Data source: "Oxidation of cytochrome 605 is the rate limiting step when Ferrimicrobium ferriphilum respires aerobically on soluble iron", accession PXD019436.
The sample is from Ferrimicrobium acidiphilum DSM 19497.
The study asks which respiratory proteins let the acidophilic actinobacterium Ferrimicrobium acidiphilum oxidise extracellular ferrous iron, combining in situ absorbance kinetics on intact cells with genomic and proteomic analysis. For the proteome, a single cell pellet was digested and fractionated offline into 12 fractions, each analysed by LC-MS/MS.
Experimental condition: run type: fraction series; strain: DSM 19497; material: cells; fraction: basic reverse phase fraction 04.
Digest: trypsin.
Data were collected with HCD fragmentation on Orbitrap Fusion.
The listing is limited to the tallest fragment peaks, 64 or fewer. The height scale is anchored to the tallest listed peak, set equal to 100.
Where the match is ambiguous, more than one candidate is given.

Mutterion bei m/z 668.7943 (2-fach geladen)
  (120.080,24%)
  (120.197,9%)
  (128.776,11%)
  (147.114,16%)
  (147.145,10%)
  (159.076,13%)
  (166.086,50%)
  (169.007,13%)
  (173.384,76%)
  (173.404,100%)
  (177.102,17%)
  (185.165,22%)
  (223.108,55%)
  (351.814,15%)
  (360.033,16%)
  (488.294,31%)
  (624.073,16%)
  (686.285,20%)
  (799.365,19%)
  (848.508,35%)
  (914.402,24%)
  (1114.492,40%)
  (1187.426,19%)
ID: ADTFNHLDAEGF, fairly high, 90%
Intensity explained: 38%; Bond coverage: 5 of 11; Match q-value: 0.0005; Protein match: Argininosuccinate synthase (argG, A0A0D8FSV4); Protein positions: 366-377; Organism: Ferrimicrobium acidiphilum; Specificity: one end was not made by the enzyme; Order not shown by the fragments: A1-H6, A9-E10
Assignments:
  (120.080,24%) immonium F
  (120.197,9%) unknown
  (128.776,11%) unknown
  (147.114,16%) unknown
  (147.145,10%) unknown
  (159.076,13%) a2
  (166.086,50%) y1
  (169.007,13%) unknown
  (173.384,76%) unknown
  (173.404,100%) unknown
  (177.102,17%) unknown
  (185.165,22%) unknown
  (223.108,55%) y2
  (351.814,15%) unknown
  (360.033,16%) unknown
  (488.294,31%) unknown
  (624.073,16%) unknown
  (686.285,20%) b6
  (799.365,19%) b7
  (848.508,35%) unknown
  (914.402,24%) b8
  (1114.492,40%) b10
  (1187.426,19%) unknown